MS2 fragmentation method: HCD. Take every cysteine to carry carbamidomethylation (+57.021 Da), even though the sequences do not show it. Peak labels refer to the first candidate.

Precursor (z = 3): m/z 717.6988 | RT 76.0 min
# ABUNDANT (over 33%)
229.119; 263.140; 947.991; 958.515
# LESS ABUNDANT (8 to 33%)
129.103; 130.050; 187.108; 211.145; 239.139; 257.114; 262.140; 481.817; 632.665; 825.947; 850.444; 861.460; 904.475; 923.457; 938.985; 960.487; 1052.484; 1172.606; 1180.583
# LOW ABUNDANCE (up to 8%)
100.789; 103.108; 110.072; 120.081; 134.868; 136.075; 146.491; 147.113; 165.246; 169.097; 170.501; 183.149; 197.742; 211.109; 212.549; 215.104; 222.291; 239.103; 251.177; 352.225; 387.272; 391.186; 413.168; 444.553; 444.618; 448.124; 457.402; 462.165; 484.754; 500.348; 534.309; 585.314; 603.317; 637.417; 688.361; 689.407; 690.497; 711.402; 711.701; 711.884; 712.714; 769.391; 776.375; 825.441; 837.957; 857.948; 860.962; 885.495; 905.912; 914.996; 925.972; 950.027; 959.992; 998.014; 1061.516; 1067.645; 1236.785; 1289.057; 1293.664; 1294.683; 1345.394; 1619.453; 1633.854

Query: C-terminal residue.
Residue: lysine (K).

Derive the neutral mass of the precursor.
2150.075 Da, i.e. (m/z − 1.00728) × 3.

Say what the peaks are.
147.113,y1
262.140,y2
391.186,y3
776.375,y7
923.457,y8
1052.484,y9
1180.583,y10
1293.664,y11
825.441,y14^2+
860.962,y15^2+
904.475,y16^2+
603.317,y16^3+
947.991,y17^2+
257.114,b2
688.361,b12^2+
129.103,y1-18
938.985,y17-18^2+
239.103,b2-18
413.168,b4-18
130.050,a1
229.119,a2
711.701,parent-18^3+
169.097,internal VS-18
187.108,internal VS
120.081,imm. F
825.947,y14^2+ iso1
861.460,y15^2+ iso1

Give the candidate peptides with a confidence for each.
{"[Acetyl]-DVSSALDKLKEFGNTLEDK": "confident"}